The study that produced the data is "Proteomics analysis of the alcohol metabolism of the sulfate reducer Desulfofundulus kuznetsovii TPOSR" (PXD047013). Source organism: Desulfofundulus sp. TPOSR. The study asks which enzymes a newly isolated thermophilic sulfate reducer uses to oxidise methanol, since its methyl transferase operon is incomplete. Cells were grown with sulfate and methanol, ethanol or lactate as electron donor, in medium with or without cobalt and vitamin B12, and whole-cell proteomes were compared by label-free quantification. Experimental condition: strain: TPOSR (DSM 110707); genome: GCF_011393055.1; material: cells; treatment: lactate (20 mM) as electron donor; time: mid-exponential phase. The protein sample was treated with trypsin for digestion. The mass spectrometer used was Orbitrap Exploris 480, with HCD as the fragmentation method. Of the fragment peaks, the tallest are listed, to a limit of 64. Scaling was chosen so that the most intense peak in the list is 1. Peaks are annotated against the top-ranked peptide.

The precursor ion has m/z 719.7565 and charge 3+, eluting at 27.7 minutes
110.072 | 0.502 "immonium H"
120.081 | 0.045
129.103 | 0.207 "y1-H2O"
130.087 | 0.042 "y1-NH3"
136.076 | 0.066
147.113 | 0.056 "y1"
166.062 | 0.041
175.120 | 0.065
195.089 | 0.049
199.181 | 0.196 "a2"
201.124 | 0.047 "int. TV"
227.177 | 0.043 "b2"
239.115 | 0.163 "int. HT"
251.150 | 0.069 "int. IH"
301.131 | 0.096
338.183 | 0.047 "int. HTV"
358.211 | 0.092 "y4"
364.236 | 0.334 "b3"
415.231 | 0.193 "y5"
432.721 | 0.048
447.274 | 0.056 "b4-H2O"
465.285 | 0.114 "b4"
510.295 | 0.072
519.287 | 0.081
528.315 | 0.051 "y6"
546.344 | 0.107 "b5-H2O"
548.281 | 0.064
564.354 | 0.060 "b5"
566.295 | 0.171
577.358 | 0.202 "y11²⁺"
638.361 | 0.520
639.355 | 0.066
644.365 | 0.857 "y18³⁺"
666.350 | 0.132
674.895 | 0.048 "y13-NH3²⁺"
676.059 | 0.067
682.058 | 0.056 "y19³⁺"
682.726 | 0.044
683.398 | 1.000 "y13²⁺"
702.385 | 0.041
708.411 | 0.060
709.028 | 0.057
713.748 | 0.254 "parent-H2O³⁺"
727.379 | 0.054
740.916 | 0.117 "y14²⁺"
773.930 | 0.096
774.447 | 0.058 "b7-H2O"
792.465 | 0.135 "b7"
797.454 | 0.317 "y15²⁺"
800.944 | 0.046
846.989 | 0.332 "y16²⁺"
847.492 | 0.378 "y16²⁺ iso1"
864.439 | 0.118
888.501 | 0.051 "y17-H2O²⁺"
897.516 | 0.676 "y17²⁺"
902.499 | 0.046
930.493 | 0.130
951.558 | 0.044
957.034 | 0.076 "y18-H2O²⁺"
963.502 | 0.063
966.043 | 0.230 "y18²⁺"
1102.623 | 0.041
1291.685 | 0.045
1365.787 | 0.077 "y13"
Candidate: IIHTVIDPDKIREVIGPGGK (prob. 0.70); ILHTVIDPDKIREVIGPGGK (prob. 0.25)
The sequence fits with Ile and with Leu.
Precursor neutral mass: 2156.248 Da